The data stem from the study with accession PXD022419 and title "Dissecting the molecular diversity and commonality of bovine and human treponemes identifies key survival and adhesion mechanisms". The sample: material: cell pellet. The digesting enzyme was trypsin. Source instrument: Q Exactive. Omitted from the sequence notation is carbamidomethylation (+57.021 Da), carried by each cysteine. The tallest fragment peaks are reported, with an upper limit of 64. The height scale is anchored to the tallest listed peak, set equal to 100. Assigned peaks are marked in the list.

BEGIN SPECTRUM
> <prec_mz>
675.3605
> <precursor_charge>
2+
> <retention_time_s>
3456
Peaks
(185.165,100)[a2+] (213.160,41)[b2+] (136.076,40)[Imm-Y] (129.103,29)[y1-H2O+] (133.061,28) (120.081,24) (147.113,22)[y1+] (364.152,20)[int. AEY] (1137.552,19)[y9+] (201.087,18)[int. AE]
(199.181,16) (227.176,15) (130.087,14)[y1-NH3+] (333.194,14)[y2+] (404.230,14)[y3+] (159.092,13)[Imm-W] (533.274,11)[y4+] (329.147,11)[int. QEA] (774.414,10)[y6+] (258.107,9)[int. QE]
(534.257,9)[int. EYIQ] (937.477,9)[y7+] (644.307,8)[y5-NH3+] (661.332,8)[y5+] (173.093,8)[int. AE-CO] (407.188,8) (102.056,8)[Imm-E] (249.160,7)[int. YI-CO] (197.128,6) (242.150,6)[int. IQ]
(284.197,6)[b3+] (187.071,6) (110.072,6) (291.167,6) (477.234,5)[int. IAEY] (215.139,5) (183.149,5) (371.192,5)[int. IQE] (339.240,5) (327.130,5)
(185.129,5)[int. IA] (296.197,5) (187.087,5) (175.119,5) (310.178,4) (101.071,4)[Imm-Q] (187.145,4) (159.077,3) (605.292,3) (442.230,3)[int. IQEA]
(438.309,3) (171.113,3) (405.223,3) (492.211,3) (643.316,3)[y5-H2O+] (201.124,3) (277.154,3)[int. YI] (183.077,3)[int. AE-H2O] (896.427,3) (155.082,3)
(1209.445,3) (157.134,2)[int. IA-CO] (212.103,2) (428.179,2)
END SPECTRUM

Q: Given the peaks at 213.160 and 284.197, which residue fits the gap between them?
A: The difference is 71.037, which corresponds to alanine (A), residue mass 71.037.

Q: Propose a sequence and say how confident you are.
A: VIAEYIQEAWK (confident)

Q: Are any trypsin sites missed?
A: None present.

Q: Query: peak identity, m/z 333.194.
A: That peak, m/z 333.194, is y2+: the last 2 residues (WK), charge 1+.

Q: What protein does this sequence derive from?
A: Peptide ABC transporter substrate-binding protein (FUT82_11305, A0AAE6IUE4, Treponema phagedenis), residues 386 to 396; number of other genes with the same peptide: 1.